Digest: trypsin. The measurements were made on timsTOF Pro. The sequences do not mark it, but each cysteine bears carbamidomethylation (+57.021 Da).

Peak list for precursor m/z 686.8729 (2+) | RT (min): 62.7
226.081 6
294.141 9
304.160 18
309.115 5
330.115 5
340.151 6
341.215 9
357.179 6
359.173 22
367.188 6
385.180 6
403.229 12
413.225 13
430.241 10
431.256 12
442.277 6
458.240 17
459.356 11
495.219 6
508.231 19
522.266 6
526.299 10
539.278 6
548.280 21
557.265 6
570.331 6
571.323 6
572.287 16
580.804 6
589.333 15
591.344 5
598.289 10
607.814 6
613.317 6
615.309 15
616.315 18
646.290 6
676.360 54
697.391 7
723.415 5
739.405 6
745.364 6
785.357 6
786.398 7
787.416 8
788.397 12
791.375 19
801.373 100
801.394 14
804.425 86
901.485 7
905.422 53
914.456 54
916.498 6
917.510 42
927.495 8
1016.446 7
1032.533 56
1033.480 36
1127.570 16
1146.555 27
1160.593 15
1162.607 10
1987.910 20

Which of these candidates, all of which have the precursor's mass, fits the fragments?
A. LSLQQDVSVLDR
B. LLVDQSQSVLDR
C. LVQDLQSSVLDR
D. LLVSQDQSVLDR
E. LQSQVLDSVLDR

LVQDLQSSVLDR, choice C. b and y ions that find a matching peak: 3 for A, 4 for B, 10 for C, 3 for D and 3 for E.

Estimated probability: 0.99
Assigned peaks:
- 403.229: y3 +LDR
- 589.333: y5 +SV
- 676.360: y6 +S
- 804.425: y7 +Q
- 917.510: y8 +L
- 1032.533: y9 +D
- 1160.593: y10 +Q
- 580.804: y10(2+)
- 341.215: b3 +LVQ
- 697.391: b6 +DLQ
- 571.323: y5-18
- 572.287: y10-17(2+)
- 357.179: int(QDL)
Probable second peptide in the scan: IMNVIGEPVDER [z=2] - y2 304.160, b3 359.173, y5 615.309, y7 801.373, y8 914.456, y10 1127.570